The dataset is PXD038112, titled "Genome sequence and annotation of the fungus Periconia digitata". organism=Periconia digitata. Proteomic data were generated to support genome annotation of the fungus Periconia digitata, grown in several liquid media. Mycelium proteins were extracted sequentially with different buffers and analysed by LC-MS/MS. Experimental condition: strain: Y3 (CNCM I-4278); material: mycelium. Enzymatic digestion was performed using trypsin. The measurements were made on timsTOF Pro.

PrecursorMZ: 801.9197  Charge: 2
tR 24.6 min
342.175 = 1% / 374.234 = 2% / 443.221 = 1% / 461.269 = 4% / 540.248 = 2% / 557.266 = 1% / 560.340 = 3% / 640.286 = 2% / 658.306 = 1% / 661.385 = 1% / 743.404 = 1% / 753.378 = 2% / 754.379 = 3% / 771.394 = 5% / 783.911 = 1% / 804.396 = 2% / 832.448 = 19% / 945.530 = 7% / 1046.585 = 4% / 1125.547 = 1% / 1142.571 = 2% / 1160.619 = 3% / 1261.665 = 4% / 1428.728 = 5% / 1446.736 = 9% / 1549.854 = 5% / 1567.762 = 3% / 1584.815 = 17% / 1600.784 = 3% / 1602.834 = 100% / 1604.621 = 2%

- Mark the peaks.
  y(4)+ (374.234), y(5)+ +S (461.269), y(6)+ +V (560.340), y(7)+ +T (661.385), y(9)+ +GN (832.448), y(10)+ +L (945.530), y(11)+ +T (1046.585), y(12)+ +N (1160.619), y(13)+ +T (1261.665), y(16)+ +GGA (1446.736), b(5)+ (342.175), b(6)+ +T (443.221), b(7)+ +N (557.266), b(8)+ +T (658.306), b(9)+ +L (771.394), b(13)+ (1142.571), y(16)-H2O+ (1428.728), b(9)-H2O+ (753.378), b(13)-NH3+ (1125.547), a(9)+ (743.404), precursor+ (1602.834)

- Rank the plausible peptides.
  GVGGATNTLGNTVSGLGK
Match confidence: 99%
Not ruled out: none

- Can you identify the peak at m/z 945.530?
  That peak, m/z 945.530, is y(10)+: the last 10 residues (LGNTVSGLGK), charge 1+.

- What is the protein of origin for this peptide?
  Uncharacterized protein (PDIGIT_LOCUS13473, A0A9W4UP27), residues 155 to 172.